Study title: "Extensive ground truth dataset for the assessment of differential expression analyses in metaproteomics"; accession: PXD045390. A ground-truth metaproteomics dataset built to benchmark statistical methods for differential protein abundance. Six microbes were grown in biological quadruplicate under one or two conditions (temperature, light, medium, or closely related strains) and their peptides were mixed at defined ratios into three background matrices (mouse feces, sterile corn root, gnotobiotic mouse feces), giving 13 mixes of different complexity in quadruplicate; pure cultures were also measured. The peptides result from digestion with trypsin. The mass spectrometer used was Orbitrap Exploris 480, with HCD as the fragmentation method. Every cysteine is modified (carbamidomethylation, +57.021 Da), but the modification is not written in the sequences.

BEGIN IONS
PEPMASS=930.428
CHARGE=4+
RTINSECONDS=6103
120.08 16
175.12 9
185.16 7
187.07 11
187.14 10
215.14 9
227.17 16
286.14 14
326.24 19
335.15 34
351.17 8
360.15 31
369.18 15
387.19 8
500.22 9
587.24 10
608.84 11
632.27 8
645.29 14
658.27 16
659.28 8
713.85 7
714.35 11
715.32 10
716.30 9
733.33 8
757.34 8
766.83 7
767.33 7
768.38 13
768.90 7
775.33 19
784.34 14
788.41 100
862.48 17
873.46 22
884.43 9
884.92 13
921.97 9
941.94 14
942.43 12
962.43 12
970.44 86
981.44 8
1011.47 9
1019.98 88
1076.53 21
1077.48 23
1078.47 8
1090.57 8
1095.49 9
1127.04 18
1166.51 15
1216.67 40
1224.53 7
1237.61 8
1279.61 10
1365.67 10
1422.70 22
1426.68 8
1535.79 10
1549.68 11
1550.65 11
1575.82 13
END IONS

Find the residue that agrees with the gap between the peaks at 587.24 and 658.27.
Measured gap 71.03 versus residue mass 71.04: a match to alanine (A).

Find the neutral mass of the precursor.
First m/z − 1.00728, then × 4: 3717.683 Da.

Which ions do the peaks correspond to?
y1 175.12, y2 335.15, y4 587.24, y5 658.27, y6 757.34, y8 981.44, y9 1095.49, y10 1166.51, y11 1279.61, y12 1426.68, y12++ 713.85, y15++ 884.43, y16++ 941.94, y17++ 970.44, y18++ 1019.98, y19++ 1076.53, y20++ 1127.04, b2 187.07, b3 286.14, b4 387.19, b6 632.27, b7 733.33, b10 962.43, b12 1224.53, y9-H2O 1077.48, y18-NH3++ 1011.47, b4-H2O 369.18, b5-H2O 500.22, b7-H2O 715.32, b7-NH3 716.30, b16-H2O 1549.68, b16-NH3 1550.65, int(TI-CO) 187.14, int(TI) 215.14, immonium F 120.08, y12++ 13C 714.35

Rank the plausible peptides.
1. EGVTMNTGTADFGGQTIVGDNNLFLANSHVAHDCR	0.99

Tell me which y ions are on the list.
y1, y2, y4, y5, y6, y8, y9, y10, y11, y12, y15, y16, y17, y18, y19 and y20.

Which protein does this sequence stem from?
Acyl-[acyl-carrier-protein]--UDP-N-acetylglucosamine O-acyltransferase (lpxA, Q1MH44, Rhizobium johnstonii), residues 96 to 130; the same sequence is also encoded elsewhere (other genes: 1).

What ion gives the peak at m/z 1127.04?
That's y20++ at m/z 1127.04, in other words the last 20 residues (TIVGDNNLFLANSHVAHDCR), charge 2+.

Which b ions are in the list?
b2, b3, b4, b6, b7, b10 and b12.